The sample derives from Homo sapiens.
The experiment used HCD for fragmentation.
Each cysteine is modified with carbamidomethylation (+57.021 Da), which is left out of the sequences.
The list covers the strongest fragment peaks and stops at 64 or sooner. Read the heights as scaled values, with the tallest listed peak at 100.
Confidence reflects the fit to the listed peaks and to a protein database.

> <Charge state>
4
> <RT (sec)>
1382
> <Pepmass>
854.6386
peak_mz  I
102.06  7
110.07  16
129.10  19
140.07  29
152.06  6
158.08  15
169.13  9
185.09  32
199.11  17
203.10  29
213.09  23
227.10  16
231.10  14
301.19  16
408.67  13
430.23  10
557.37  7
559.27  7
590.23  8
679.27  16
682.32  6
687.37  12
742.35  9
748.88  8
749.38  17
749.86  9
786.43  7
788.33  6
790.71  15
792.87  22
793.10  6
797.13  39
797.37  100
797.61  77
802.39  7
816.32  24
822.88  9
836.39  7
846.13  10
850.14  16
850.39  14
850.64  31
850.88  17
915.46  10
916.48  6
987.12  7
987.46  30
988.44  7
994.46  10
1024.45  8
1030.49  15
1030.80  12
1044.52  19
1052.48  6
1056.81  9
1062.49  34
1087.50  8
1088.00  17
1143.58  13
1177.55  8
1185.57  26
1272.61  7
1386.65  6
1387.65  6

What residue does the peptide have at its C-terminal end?
Lysine, symbol K.

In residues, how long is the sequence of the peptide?
30 residues.

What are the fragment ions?
102.06 = a1+; 110.07 = imm. H; 129.10 = y1-H2O+; 203.10 = a2+; 213.09 = b2-H2O+; 231.10 = b2+; 301.19 = y3+; 430.23 = y4+; 559.27 = y5+; 679.27 = int. PEGEEH; 687.37 = y6+; 749.86 = y13-NH3++; 786.43 = y7+; 790.71 = y21+++; 836.39 = y22+++; 850.14 = precursor-H2O++++; 850.39 = precursor-NH3++++; 850.64 = precursor-NH3++++ M+1; 850.88 = precursor-NH3++++ M+2; 915.46 = y8+; 987.12 = y26+++; 994.46 = y17++; 1044.52 = y9+; 1062.49 = y28+++; 1087.50 = y19++; 1088.00 = y19++ M+1; 1143.58 = y10+; 1185.57 = y21++; 1272.61 = y11+; 1386.65 = y12+; 1387.65 = y12+ M+1

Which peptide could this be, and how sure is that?
ETPEGEEHHPVADTENKENEVEEVKEEGPK (very high)

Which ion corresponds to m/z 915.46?
That's y8+ at m/z 915.46, in other words the last 8 residues (EVKEEGPK), charge 1+.

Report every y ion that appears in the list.
y3, y4, y5, y6, y7, y8, y9, y10, y11, y12, y17, y19, y21, y22, y26 and y28.

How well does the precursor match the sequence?
Calculation gives m/z 854.6407, hence an error of -2.4 ppm.

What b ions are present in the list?
b2.